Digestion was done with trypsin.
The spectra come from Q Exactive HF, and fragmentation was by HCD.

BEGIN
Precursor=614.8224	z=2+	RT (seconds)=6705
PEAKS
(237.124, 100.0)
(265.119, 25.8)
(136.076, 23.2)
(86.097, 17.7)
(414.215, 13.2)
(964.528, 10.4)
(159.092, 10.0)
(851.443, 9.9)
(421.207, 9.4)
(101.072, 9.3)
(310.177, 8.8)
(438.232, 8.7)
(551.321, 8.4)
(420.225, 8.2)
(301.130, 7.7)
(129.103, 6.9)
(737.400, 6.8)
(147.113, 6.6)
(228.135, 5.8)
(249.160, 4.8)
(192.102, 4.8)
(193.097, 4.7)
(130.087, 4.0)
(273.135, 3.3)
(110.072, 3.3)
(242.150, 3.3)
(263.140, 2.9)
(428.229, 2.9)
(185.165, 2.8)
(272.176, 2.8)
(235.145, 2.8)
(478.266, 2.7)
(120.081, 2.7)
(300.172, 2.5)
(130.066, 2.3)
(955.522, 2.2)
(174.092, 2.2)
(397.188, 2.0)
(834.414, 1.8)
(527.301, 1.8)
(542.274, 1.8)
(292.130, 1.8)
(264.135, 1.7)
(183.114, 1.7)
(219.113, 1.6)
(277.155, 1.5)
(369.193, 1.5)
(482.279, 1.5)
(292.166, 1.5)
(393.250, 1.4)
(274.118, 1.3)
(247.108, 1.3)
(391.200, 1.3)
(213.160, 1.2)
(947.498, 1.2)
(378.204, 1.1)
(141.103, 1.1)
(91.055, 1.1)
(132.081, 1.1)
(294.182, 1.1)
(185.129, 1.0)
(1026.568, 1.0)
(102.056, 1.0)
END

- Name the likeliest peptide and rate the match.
  TYLNWYLQK
Confidence: 0.95
Close rivals: none close

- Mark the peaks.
  m/z 86.097: Imm-L/I
m/z 101.072: Imm-Q
m/z 129.103: y1-H2O
m/z 130.087: y1-NH3
m/z 136.076: Imm-Y
m/z 147.113: y1
m/z 159.092: Imm-W
m/z 228.135: int. LN
m/z 237.124: a2
m/z 242.150: int. LQ
m/z 247.108: b2-H2O
m/z 249.160: int. YL-CO
m/z 265.119: b2
m/z 273.135: int. NW-CO
m/z 277.155: int. YL
m/z 301.130: int. NW
m/z 378.204: b3
m/z 391.200: int. YLN
m/z 414.215: int. LNW
m/z 551.321: y4
m/z 737.400: y5
m/z 834.414: y6-NH3
m/z 851.443: y6
m/z 947.498: y7-NH3
m/z 964.528: y7

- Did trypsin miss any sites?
  Missed cleavages: none.

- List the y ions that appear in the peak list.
  y1, y4, y5, y6 and y7.

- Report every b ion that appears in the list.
  b2 and b3.